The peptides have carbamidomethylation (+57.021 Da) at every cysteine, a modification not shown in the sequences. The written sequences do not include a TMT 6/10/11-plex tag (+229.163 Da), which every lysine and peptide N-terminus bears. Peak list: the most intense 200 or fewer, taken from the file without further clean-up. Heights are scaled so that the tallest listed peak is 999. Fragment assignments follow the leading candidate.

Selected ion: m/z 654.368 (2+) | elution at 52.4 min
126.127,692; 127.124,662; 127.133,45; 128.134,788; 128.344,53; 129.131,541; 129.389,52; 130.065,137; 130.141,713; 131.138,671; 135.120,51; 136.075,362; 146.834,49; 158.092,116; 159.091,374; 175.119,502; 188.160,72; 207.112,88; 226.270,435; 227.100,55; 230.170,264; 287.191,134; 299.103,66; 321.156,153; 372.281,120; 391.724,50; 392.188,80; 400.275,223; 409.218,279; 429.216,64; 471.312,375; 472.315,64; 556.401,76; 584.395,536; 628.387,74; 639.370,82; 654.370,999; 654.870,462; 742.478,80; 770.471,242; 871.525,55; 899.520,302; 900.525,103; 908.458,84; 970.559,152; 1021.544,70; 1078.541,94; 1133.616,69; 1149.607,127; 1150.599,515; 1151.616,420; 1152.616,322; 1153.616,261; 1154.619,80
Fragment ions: 654.37 is p^2, 128.13 is reporter, 130.14 is reporter, 126.13 is reporter, 131.14 is reporter, 127.12 is reporter, 129.13 is reporter, 584.40 is b4, 175.12 is y1, 654.87 is p^2 iso1, 471.31 is b3, 159.09 is Imm-W, 136.08 is Imm-Y, 899.52 is b6, 409.22 is y3, 230.17 is whole tag, 770.47 is b5, 400.28 is b2, 321.16 is y2-NH3, 970.56 is b7, 287.19 is b1, 372.28 is a2, 158.09 is y1-NH3, 900.53 is b6 iso1, 908.46 is y7, 742.48 is a5, 392.19 is y3-NH3, 556.40 is a4, 1021.54 is y8, 1133.62 is b8, 472.32 is b3 iso1, 871.53 is a6, 127.13 is reporter
Candidate peptides:
#1 GLALWEAYR (confidence 99%)
Theoretical neutral mass: 1306.7237 Da; Bonds covered: 8 of 8; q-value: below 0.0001; Protein: Spliceosome associated factor 3, U4/U6 recycling protein (SART3, Q15020); Position in protein: 224-232; Organism: Homo sapiens; Measured neutral mass: 1306.721 Da; Residues whose order the peaks leave open: none

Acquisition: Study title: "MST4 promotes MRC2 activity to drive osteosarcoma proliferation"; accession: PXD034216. The biological source of the sample is Homo sapiens. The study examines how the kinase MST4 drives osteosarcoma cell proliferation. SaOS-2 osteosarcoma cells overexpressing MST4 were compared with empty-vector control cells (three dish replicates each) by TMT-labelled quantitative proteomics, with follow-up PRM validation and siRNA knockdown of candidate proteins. Sample details: strain: SaOS-2; material: osteosarcoma cells; tmt mix: MST4 overexpression and empty vector control, three replicates each. Digestion: trypsin. Tandem mass spectra were obtained on Orbitrap Fusion by means of HCD fragmentation.